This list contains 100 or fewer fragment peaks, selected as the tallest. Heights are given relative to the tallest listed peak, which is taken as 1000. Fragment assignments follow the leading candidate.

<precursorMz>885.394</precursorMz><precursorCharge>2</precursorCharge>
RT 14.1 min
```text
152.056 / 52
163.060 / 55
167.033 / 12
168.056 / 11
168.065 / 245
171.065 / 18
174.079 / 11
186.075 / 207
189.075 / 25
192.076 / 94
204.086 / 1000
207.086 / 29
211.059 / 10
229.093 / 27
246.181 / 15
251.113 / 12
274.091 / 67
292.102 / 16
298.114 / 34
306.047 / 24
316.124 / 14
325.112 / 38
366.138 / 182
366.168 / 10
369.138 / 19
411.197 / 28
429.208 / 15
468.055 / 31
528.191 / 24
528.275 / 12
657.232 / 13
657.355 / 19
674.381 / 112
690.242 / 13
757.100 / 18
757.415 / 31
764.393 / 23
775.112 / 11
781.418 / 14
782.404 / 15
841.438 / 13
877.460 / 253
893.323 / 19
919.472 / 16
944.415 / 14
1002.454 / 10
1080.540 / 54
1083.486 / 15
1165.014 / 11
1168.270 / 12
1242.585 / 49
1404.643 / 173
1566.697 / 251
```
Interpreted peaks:
| m/z | ion |
|---|---|
| 168.065 | HexNAc-2H2O oxonium |
| 186.075 | HexNAc-H2O oxonium |
| 204.086 | HexNAc oxonium |
| 229.093 | b3 |
| 246.181 | y2 |
| 366.138 | HexHexNAc oxonium |
| 411.197 | b5-H2O |
| 429.208 | b5 |
| 528.191 | Hex2HexNAc oxonium |
| 528.275 | b6 |
| 674.381 | Y0 |
| 877.460 | Y1 |
| 1080.540 | Y2 |
| 1242.585 | Y3 |
| 1404.643 | Y4 |
| 1566.697 | Y5 |
First choice: GGNLSVK with an N-glycan of about 1095 Da, composition not settled, probability 90%

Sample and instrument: Protein cleavage by trypsin. Fragmentation used: HCD.